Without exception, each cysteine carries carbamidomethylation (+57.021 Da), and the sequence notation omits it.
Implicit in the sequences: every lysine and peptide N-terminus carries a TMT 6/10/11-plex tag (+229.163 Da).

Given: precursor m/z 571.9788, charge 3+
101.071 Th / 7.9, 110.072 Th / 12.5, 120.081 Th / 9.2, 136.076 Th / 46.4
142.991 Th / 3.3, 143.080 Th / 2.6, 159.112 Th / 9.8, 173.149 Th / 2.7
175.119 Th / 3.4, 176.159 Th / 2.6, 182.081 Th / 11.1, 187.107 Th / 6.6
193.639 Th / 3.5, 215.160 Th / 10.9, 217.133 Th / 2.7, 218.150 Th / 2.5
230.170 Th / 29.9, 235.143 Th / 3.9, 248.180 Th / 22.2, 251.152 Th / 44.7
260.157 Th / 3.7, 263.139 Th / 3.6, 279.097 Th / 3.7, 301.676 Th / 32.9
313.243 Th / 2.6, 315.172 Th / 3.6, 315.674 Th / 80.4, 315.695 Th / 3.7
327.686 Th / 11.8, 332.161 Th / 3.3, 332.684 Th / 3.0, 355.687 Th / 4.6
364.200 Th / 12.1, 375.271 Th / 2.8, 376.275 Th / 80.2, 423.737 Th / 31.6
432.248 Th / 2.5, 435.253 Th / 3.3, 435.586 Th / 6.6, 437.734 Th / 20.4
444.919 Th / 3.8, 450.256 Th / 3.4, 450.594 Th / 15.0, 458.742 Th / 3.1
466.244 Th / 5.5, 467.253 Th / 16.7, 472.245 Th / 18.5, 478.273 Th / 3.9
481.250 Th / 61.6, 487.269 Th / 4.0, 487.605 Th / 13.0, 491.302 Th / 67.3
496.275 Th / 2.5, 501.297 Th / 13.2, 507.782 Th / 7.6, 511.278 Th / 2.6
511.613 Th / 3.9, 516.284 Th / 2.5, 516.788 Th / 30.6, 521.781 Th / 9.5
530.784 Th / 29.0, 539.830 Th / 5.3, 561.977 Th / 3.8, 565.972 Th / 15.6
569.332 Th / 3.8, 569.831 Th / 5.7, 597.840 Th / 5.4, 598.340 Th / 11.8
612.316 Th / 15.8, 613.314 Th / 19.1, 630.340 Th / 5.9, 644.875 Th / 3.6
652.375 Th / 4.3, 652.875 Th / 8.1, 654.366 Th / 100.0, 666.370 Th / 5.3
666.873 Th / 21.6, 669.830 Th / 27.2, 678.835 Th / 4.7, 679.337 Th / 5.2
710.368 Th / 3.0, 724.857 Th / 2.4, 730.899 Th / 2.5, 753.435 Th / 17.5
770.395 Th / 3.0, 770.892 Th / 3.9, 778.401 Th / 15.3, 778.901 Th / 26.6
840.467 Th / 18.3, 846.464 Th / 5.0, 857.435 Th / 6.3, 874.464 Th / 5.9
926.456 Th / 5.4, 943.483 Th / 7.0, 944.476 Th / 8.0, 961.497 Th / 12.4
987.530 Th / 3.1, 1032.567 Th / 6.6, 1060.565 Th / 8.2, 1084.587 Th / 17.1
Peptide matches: {"RDEPFSVYDK": "99%"}
Calculated monoisotopic mass: 1712.9139 Da; Precursor error: +0.4 ppm; Explained intensity: 66%; Backbone bonds with an ion: 9 of 9; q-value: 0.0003; Species: Oceanidesulfovibrio marinus; Stretches of unproven order: none
Labelled peaks:
- 120.081: immonium F
- 136.076: immonium Y
- 159.112: int. SV-28
- 187.107: int. SV
- 193.639: b1^2
- 230.170: intact tag
- 235.143: int. VY-28
- 251.152: b2^2
- 263.139: int. VY
- 279.097: int. YD
- 315.674: b3^2
- 327.686: y3^2
- 332.161: int. PFS
- 355.687: b4-17^2
- 364.200: b4^2
- 376.275: y1
- 437.734: b5^2
- 472.245: b6-18^2
- 481.250: b6^2
- 491.302: y2
- 501.297: b2
- 521.781: b7-18^2
- 530.784: b7^2
- 565.972: precursor-18^3
- 612.316: b8^2
- 613.314: b3-17
- 630.340: b3
- 654.366: y3
- 669.830: b9^2
- 710.368: b4-17
- 753.435: y4
- 840.467: y5
- 846.464: a5
- 857.435: b5-17
- 874.464: b5
- 943.483: b6-18
- 944.476: b6-17
- 961.497: b6
- 987.530: y6
- 1032.567: a7
- 1060.565: b7
- 1084.587: y7

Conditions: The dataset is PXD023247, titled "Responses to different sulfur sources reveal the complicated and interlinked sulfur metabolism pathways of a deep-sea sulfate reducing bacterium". organism=Oceanidesulfovibrio marinus. Recorded for this sample: run type: fraction series; strain: CS1; material: cells. Digested with trypsin. Instrument = Q Exactive Plus; fragmentation = HCD.